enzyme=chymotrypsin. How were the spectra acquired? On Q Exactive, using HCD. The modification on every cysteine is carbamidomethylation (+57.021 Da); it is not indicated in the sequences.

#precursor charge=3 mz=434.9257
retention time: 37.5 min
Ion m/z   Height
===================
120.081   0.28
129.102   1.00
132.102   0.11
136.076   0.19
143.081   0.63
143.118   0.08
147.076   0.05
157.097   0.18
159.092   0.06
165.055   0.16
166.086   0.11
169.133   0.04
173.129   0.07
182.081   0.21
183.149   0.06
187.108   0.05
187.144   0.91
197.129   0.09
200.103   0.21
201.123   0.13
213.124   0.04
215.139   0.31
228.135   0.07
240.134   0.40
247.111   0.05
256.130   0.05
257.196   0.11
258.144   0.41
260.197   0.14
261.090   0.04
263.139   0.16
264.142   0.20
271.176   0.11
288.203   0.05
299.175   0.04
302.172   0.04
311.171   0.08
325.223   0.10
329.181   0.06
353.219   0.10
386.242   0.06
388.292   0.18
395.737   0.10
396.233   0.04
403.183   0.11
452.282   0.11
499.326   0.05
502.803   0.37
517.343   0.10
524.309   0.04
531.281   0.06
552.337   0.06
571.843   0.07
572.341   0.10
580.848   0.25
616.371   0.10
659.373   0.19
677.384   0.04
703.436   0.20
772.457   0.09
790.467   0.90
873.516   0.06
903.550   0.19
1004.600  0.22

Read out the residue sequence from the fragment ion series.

The precursor has m/z 434.9257 and charge 3+, which gives a neutral mass of 1301.755 Da.

y-ion series, C-terminus onward, starting at 19.018 (water plus a proton):
y1 132.102: +113.084 = L/I
y2 260.197: +128.095 = K
y3 388.292: +128.095 = K
y? 703.436: +315.144 = unidentified residues
y? 790.467: +87.031 = S
y? 903.550: +113.083 = L/I
y? 1004.600: +101.050 = T
Between the last y ion and the whole peptide (MH+): 298.16 = unidentified residues

For the b series, read from the N-terminus and start from a proton (1.007):
b2 143.081: +142.074 = maybe A + A
b3 200.103: +57.022 = G
b4 299.175: +99.072 = V

Putting the steps together: <142.074>GVTLS<315.144>KKL. This is not a full sequence. Read L as L or I.

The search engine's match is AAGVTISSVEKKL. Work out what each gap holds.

142.074 = AA (calculated 142.074)
315.144 = SVE (calculated 315.143)
Its calculated mass is 1301.755 Da, and the precursor gives 1301.755.

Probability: 99%
Annotation: 790.467: y7, 143.081: b2, 258.144: GVT internal, 240.134: GVT-H2O internal, 502.803: y9(2+), 580.848: y11(2+), 1004.600: y9, 200.103: b3, 703.436: y6, 903.550: y8, 388.292: y3, 260.197: y2, 132.102: y1, 452.282: y8(2+), 271.176: a4, 403.183: SSVE internal, 616.371: y12(2+), 395.737: y7(2+), 772.457: y7-H2O, 228.135: AGV internal, 571.843: y11-H2O(2+), 552.337: y10(2+), 329.181: AGVT internal, 386.242: EKK internal, 499.326: y4-H2O, 302.172: TIS internal, 299.175: b4